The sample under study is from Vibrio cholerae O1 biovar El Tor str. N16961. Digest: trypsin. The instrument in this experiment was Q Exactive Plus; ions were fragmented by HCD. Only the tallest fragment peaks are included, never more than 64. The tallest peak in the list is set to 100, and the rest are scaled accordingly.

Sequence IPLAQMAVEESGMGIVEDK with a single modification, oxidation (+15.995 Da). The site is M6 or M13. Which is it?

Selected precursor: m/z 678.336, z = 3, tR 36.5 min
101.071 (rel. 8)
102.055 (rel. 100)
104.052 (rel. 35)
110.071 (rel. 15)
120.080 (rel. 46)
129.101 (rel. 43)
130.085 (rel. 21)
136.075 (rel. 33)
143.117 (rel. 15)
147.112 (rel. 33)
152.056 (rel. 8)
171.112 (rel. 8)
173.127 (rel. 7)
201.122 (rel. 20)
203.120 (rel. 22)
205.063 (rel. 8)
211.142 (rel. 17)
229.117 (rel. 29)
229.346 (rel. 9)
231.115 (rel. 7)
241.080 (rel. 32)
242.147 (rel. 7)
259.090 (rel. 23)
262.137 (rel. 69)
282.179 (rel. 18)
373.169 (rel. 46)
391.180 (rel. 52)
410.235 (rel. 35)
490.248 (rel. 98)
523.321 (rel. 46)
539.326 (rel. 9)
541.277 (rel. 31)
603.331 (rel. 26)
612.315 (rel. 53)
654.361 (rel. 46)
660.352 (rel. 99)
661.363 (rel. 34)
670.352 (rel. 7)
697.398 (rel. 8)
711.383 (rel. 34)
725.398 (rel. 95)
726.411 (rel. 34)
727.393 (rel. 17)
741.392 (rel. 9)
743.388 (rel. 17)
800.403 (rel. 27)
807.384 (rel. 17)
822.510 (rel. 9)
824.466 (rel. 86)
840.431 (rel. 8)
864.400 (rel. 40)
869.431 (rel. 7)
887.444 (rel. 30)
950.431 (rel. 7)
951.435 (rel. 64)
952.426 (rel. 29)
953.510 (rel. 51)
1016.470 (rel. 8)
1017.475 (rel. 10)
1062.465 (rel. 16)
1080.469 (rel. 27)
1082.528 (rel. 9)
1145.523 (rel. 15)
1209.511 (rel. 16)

The site of modification is M13; the peptide is IPLAQMAVEESGM(+15.99)GIVEDK. The modification must be on M13, not on M6, to fit b7+ at 725.398, b8+ at 824.466 and b9+ at 953.510.

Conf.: firm
Peak assignments: {"101.07": "imm Q", "102.06": "imm E", "104.05": "imm M", "129.10": "y1-H2O+", "130.09": "y1-NH3+", "143.12": "AV-CO internal", "147.11": "y1+", "171.11": "AV internal", "201.12": "VE-CO internal", "205.06": "GM(+15.99) internal", "211.14": "b2+", "229.12": "VE internal", "241.08": "EE-H2O internal", "259.09": "EE internal", "262.14": "y2+", "282.18": "PLA internal", "373.17": "y3-H2O+", "391.18": "y3+", "410.24": "PLAQ internal", "490.25": "y4+", "523.32": "b5+", "541.28": "PLAQM internal", "603.33": "y5+", "612.32": "PLAQMA internal", "654.36": "b6+", "660.35": "y6+", "697.40": "a7+", "725.40": "b7+", "743.39": "y7-CH4SO+", "807.38": "y7+", "824.47": "b8+", "864.40": "y8+", "887.44": "y9-CH4SO+", "951.44": "y9+", "953.51": "b9+", "1062.47": "y10-H2O+", "1080.47": "y10+", "1145.52": "y11-CH4SO+", "1209.51": "y11+"}